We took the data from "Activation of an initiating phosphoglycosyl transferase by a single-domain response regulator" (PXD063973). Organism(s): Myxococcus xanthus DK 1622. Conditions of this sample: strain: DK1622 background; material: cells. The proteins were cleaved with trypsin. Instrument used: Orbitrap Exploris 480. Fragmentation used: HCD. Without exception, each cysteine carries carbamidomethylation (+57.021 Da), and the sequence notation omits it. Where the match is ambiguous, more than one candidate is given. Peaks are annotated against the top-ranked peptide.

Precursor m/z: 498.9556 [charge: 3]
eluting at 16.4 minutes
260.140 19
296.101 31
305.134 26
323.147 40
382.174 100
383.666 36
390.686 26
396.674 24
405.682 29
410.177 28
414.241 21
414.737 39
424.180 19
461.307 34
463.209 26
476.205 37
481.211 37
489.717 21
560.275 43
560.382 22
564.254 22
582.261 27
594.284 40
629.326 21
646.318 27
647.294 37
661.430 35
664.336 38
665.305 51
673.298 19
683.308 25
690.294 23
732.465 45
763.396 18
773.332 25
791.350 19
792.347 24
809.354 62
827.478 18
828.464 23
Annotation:
| m/z | ion |
|---|---|
| 461.307 | y4 |
| 560.382 | y5 +V |
| 661.430 | y6 +T |
| 732.465 | y7 +A |
| 664.336 | b6 |
| 763.396 | b7 +V |
| 646.318 | b6-H2O |
Interpretation: KEGFTTVATVVSKK
Reliability: 90%
PTMs: none
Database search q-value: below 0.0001
Source protein: Acetyltransferase, GNAT family (MXAN_6704, Q1CXQ2)
Organism: Myxococcus xanthus
Measured neutral mass: 1493.845 Da
Order not fixed by the main ion series: K1-T6, V11-K14